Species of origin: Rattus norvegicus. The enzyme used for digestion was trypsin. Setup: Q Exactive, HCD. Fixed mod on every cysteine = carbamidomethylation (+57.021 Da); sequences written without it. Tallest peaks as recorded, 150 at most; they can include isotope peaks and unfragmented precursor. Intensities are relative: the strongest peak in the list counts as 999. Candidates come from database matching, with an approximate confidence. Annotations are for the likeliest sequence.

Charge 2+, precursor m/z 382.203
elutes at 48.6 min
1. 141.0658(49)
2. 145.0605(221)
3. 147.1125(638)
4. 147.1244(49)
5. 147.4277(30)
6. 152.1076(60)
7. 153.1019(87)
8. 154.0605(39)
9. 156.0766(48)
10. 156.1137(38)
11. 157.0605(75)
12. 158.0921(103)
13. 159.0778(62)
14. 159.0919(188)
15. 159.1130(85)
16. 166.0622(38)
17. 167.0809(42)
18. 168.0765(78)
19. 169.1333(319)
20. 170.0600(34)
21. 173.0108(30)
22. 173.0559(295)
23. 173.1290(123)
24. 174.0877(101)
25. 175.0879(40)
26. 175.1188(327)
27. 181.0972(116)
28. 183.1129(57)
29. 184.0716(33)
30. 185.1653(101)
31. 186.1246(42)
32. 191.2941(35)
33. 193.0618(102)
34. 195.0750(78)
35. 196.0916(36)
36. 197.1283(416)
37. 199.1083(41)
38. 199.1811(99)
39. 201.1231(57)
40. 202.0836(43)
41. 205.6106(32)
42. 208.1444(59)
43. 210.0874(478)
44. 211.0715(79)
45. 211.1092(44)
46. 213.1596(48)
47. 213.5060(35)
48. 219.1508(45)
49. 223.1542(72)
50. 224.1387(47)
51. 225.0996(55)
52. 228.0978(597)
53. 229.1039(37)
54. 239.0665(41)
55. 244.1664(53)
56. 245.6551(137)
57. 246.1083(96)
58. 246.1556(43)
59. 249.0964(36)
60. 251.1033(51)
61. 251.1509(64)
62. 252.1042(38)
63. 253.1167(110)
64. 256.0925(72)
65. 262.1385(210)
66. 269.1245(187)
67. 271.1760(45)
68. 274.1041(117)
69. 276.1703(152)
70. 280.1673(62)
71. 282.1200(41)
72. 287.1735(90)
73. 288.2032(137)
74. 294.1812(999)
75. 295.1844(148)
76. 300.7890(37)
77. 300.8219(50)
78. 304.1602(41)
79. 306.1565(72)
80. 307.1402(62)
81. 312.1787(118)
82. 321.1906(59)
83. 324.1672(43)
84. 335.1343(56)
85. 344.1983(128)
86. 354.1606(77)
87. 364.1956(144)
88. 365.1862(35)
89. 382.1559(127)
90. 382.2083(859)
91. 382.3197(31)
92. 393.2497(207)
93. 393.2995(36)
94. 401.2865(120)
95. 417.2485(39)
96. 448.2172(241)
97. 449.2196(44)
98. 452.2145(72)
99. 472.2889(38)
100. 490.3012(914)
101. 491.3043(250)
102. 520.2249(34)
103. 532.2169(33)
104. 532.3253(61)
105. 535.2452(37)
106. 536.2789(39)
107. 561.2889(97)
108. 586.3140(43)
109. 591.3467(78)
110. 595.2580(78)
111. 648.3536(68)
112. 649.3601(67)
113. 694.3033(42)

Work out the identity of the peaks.
145.06 a2
147.11 y1
173.06 b2
245.66 y4++
246.11 a3
246.16 y4++ isotope
256.09 b3-H2O
274.10 b3
276.17 y2-H2O
287.17 y5-H2O++
294.18 y2
295.18 y2 isotope
344.20 int. PVF
393.25 y3
452.21 b5-H2O
472.29 y4-H2O
490.30 y4
491.30 y4 isotope
591.35 y5

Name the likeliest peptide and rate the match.
DGTPVFK
Confidence in the match: 0.98